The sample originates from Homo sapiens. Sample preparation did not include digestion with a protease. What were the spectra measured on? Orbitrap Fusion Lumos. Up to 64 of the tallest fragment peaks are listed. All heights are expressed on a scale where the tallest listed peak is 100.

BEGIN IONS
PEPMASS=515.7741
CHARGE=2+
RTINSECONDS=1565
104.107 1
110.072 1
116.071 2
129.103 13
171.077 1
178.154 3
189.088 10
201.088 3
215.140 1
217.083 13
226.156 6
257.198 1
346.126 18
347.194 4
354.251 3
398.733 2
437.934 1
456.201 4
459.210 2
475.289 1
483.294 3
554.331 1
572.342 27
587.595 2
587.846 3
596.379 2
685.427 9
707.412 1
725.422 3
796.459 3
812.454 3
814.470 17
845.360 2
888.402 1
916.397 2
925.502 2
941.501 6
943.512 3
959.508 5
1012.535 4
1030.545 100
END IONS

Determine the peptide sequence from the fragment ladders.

From precursor m/z 515.7741 and charge 2+, the neutral mass comes to 1029.534 Da.

From the C-terminus, the y series, with water plus one proton (19.018) as its origin:
y? 347.194: +328.176 = a gap (residues unknown)
y? 475.289: +128.095 = K
y? 572.342: +97.053 = P
y? 685.427: +113.085 = L/I
y? 814.470: +129.043 = E
y? 943.512: +129.042 = E
Step from the last y ion to MH+: 87.03 = S

Start at 1.007 (a proton) and follow the b series from the N-terminus:
b2 217.083: +216.076 = a gap, perhaps C + L/I, or D + T, or E + S
b3 346.126: +129.043 = E
b4 459.210: +113.084 = L/I
b? 812.454: +353.244 = a gap (residues unknown)
b? 941.501: +129.047 = E
MH+ less water exceeds the last b ion by 71.03, corresponding to A

From b 812.454, y 347.194 and the neutral mass: 128.10 = K

Record: peptide SEELPKKEA, matched; mass 1029.534 Da, calculated. Telling L from I takes more than these masses.

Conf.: 0.99
Ion assignments: a2 at 189.09; y2-H2O at 201.09; b2 at 217.08; int PK at 226.16; int KK at 257.20; b3 at 346.13; y3 at 347.19; int PKK at 354.25; y7-H2O^2+ at 398.73; b4 at 459.21; y4 at 475.29; int PKKE at 483.29; y5-H2O at 554.33; y5 at 572.34; y6 at 685.43; y7-H2O at 796.46; b7 at 812.45; y7 at 814.47; y8-H2O at 925.50; b8 at 941.50; y8 at 943.51; precursor at 1030.55